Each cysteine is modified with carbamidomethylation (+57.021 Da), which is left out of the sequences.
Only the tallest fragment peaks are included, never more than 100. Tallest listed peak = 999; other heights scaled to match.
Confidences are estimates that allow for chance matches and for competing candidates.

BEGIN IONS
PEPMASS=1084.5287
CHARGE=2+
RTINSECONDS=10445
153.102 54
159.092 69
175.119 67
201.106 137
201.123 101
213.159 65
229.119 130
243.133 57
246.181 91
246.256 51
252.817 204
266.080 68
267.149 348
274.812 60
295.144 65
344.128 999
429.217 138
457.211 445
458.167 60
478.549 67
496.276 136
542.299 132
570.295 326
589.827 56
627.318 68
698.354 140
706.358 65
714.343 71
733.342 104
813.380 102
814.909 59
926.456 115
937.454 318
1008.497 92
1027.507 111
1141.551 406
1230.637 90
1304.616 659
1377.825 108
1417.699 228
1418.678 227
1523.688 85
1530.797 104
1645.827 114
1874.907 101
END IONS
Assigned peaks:
- 201.123: int. DL-CO
- 229.119: int. DL
- 246.181: y2
- 267.149: a2
- 295.144: b2
- 344.128: int. PMD
- 457.211: int. PMDL
- 496.276: y4
- 570.295: int. PMDLL
- 627.318: y5
- 698.354: y6
- 733.342: b6-H2O
- 813.380: y7
- 814.909: y14-NH3++
- 926.456: y8
- 937.454: y16++
- 1027.507: b8
- 1141.551: b9
- 1304.616: y11
- 1417.699: y12
- 1530.797: y13
- 1645.827: y14
Best hit: FFPMDLLYNTLDAMSYVK (99%)
Formula: C102H150N20O28S2
Monoisotopic mass: 2167.0370 Da
Precursor mass error: +2.7 ppm
Bond coverage: 13 of 17
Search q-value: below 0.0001
Species: Nematostella vectensis
Neutral mass: 2167.043 Da
Residues the ladder does not order: P3-M4, S15-Y16, V17-K18

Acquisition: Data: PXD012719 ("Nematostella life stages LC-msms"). Source organism: Nematostella vectensis. The proteins were cleaved with trypsin. Instrument used: Q Exactive. Fragmentation used: HCD.